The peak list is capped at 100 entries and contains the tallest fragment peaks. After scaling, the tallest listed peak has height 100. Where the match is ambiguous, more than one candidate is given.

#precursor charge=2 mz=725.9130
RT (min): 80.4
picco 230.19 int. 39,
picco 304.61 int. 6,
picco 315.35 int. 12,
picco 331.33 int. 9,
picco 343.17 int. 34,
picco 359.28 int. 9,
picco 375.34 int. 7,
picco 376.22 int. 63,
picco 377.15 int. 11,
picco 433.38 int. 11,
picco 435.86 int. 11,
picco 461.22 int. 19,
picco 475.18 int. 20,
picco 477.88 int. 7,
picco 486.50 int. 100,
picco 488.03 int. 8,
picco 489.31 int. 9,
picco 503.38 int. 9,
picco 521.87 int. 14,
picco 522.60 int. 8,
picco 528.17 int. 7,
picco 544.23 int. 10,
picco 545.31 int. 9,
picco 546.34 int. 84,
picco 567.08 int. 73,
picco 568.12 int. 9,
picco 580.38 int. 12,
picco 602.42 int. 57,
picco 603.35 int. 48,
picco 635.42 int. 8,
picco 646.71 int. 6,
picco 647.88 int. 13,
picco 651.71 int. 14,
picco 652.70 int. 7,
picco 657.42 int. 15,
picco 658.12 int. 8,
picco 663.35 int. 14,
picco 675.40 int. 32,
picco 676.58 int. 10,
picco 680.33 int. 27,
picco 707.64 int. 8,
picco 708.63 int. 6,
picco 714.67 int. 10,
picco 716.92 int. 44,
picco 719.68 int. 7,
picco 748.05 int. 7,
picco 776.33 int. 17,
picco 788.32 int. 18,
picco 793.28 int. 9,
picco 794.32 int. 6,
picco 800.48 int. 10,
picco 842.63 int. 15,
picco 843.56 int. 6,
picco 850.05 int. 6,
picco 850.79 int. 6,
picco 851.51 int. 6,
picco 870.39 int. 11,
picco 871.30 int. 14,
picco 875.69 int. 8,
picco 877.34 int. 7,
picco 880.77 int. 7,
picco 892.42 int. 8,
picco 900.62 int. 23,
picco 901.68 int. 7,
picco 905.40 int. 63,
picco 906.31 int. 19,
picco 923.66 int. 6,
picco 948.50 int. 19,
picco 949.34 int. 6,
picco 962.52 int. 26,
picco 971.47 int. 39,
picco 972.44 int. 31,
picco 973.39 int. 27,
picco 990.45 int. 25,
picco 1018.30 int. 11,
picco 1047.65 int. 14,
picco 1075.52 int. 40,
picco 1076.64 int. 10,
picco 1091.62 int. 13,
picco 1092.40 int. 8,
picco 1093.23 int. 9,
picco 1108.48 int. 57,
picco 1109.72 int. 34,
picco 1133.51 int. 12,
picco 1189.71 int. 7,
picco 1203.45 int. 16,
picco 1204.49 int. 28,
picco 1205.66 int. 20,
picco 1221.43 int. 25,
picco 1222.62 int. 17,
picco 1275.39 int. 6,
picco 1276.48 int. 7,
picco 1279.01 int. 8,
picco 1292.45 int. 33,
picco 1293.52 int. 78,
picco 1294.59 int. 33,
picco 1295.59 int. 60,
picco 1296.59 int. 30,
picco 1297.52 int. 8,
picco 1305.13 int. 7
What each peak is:
| m/z | ion |
|---|---|
| 376.22 | y1 |
| 489.31 | y2 |
| 546.34 | y3 |
| 675.40 | y4 |
| 788.32 | y5 |
| 948.50 | y6 |
| 1108.48 | y7 |
| 343.17 | b1 |
| 503.38 | b2 |
| 663.35 | b3 |
| 776.33 | b4 |
| 905.40 | b5 |
| 962.52 | b6 |
| 1075.52 | b7 |
| 657.42 | y4-18 |
| 475.18 | a2 |
| 877.34 | a5 |
| 716.92 | precursor-18(2+) |
| 377.15 | y1 M+1 |
| 676.58 | y4 M+1 |
| 906.31 | b5 M+1 |
| 949.34 | y6 M+1 |
| 1076.64 | b7 M+1 |
Interpretation: [+229.1629]-IC[+57.0215]C[+57.0215]LEGLK[+229.1629]
Posterior probability: 0.99
Competing matches: none
Cleavages seen: 7 of 7; Observed mass: 1449.811 Da

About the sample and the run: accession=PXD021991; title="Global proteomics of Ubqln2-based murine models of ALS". Species listed for the study: Homo sapiens and Mus musculus. Recorded for this sample: material: hippocampus; tmt channels: Ubqln2 knockout and wild type littermates mixed; method: TMT10-plex SPS-MS3, Orbitrap Fusion; fraction: 2. Proteolysis was carried out with trypsin. The fragments were produced by CID. MS2 resolution: low (0.5 m/z tolerance).